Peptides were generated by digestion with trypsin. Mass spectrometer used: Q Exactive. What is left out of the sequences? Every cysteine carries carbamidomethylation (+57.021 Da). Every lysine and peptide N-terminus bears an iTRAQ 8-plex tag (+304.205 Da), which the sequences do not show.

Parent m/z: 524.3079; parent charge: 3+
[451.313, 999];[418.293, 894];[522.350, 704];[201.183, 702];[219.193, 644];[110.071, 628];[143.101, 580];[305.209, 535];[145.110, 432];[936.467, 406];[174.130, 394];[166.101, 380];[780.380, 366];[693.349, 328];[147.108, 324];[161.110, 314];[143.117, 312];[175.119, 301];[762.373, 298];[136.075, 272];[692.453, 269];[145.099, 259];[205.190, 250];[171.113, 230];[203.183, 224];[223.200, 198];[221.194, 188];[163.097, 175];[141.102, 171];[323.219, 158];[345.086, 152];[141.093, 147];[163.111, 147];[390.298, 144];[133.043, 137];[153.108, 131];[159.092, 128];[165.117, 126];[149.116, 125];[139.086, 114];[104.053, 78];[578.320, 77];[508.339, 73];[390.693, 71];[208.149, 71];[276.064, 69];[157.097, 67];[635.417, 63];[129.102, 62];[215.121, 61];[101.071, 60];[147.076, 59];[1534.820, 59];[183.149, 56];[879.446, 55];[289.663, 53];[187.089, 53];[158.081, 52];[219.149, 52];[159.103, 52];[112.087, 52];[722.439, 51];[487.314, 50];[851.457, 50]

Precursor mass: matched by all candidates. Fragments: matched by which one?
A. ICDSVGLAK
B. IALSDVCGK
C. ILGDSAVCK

ICDSVGLAK, option A.

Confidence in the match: very high
Peak annotations: 133.043: imm. C(cam); 305.209: whole tag; 390.298: a1; 418.293: b1; 451.313: y1; 522.350: y2; 578.320: b2; 692.453: y4; 693.349: b3; 762.373: b4-18; 780.380: b4; 851.457: a5; 879.446: b5; 936.467: b6